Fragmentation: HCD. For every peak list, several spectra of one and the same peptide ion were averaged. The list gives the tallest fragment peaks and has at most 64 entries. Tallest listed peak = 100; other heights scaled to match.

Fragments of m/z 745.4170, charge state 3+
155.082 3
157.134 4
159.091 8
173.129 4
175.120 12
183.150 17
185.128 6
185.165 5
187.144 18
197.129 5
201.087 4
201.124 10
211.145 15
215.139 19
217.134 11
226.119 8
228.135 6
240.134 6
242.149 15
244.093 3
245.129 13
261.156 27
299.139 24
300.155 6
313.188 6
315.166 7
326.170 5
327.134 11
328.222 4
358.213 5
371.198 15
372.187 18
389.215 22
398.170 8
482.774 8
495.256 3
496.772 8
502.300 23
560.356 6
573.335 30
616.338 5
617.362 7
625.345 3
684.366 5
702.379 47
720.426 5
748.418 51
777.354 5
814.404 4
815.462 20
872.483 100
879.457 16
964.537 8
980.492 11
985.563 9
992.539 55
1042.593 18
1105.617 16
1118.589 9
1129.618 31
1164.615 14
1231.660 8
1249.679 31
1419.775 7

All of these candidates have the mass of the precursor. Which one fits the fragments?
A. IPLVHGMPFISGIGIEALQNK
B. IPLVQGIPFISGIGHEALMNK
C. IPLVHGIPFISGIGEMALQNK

Answer: A
b and y ions that find a matching peak: 19 for A, 2 for B and 7 for C.

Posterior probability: 99%
Interpreted peaks: int AL-CO (157.134); int IS-CO (173.129); a_2 (183.150); int AL (185.128); int EA (201.087); int IS (201.124); b_2 (211.145); int PF-CO (217.134); int GIG (228.135); int LQ (242.149); int PF (245.129); y_2 (261.156); int GIE (300.155); int ALQ (313.188); int SGIG (315.166); int PFI (358.213); y_3-H2O (371.198); y_3-NH3 (372.187); y_3 (389.215); b_9^2 (496.772); y_4 (502.300); b_5 (560.356); y_5 (573.335); b_12-H2O^2 (616.338); b_12^2 (625.345); y_6-H2O (684.366); y_6 (702.379); a_7 (720.426); b_7 (748.418); y_7 (815.462); y_8 (872.483); a_9 (964.537); y_9 (985.563); b_9 (992.539); y_10 (1042.593); b_10 (1105.617); y_11 (1129.618); b_12-H2O (1231.660); b_12 (1249.679); b_14 (1419.775)